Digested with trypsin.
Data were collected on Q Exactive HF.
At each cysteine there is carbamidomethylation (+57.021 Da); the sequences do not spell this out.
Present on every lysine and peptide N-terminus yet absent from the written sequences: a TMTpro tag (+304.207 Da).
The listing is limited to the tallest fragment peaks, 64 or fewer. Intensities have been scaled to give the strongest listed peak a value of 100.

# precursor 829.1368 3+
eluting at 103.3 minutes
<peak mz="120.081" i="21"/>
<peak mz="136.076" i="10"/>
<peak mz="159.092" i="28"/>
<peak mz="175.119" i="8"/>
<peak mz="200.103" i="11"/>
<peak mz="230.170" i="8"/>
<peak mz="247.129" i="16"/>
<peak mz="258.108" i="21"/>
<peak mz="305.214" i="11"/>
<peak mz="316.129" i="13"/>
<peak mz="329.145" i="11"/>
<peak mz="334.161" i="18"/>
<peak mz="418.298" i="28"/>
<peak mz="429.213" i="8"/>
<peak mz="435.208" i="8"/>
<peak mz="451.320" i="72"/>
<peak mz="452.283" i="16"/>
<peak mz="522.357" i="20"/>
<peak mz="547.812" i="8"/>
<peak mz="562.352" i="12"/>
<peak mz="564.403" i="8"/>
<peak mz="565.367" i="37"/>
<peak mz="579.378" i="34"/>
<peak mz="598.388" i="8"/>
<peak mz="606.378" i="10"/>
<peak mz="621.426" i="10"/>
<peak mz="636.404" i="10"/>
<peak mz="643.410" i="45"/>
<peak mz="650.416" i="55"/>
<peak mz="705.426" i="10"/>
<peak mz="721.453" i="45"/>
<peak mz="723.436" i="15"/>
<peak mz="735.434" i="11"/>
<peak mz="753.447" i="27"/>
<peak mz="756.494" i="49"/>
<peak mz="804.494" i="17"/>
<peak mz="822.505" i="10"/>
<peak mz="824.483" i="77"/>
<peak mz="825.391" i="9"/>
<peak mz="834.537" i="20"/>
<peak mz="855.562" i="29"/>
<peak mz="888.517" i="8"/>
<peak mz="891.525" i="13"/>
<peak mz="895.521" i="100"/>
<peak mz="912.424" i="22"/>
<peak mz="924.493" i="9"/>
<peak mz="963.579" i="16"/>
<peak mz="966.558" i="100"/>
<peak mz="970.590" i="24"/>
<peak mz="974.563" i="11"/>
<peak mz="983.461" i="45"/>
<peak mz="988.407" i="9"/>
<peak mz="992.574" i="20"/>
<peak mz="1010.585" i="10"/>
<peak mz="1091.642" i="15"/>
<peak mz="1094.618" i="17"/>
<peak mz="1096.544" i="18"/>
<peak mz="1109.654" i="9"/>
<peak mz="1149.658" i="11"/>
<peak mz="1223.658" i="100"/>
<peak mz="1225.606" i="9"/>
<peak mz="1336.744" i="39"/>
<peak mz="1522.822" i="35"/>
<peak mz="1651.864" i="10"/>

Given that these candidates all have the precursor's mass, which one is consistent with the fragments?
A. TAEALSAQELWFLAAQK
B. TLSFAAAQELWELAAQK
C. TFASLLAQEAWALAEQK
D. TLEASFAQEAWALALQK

Answer: B
Matched ions (b and y): 6 for A, 17 for B, 7 for C and 2 for D.

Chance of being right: 98%
Peak labels:
120.081,immonium F
159.092,immonium W
200.103,int. AQ
258.108,int. QE
305.214,whole tag
316.129,int. WE
329.145,int. AQE
429.213,int. ELW
451.320,y1
562.352,y2-NH3
579.378,y2
606.378,b3
650.416,y3
721.453,y4
735.434,b4-H2O
753.447,b4
824.483,b5
834.537,y5
895.521,b6
963.579,y6
966.558,b7
1094.618,b8
1149.658,y7
1223.658,b9
1336.744,b10
1522.822,b11
1651.864,b12